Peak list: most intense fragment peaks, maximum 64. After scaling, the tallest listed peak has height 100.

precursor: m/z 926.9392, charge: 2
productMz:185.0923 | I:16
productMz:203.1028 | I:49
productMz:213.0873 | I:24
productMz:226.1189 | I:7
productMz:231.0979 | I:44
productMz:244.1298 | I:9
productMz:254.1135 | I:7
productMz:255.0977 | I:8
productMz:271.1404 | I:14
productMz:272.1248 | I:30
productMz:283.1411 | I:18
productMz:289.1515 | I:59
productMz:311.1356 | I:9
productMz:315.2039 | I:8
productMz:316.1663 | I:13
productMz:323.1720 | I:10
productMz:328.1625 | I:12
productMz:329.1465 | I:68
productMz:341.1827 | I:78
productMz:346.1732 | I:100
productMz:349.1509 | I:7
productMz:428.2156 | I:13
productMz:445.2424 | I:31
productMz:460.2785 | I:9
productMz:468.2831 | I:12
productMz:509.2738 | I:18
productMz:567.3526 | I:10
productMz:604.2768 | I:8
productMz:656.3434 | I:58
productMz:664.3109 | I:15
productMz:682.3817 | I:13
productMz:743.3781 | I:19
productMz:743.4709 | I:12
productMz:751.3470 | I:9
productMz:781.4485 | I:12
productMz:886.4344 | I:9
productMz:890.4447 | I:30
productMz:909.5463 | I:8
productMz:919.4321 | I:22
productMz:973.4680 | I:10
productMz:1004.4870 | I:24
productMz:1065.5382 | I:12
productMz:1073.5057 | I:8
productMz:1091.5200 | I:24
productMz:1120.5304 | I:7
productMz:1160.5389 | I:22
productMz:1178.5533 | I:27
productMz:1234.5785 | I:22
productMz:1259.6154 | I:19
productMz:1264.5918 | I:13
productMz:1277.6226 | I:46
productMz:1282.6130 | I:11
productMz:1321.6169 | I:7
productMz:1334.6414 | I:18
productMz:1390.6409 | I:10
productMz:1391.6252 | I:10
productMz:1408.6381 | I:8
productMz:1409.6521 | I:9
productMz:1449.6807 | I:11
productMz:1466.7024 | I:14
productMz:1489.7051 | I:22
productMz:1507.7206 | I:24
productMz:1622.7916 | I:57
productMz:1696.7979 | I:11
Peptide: none found

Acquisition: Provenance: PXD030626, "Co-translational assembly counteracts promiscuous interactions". The biological material was derived from Saccharomyces cerevisiae. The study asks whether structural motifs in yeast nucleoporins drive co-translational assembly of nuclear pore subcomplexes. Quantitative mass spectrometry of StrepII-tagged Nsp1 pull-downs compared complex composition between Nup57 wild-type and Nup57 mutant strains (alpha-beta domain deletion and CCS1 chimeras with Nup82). Conditions of this sample: material: affinity pull-down eluate. The enzyme used for digestion was trypsin. Spectrometer: Orbitrap Fusion Lumos. Fragment m/z values are singly charged equivalents where a charge could be assigned, and as recorded otherwise.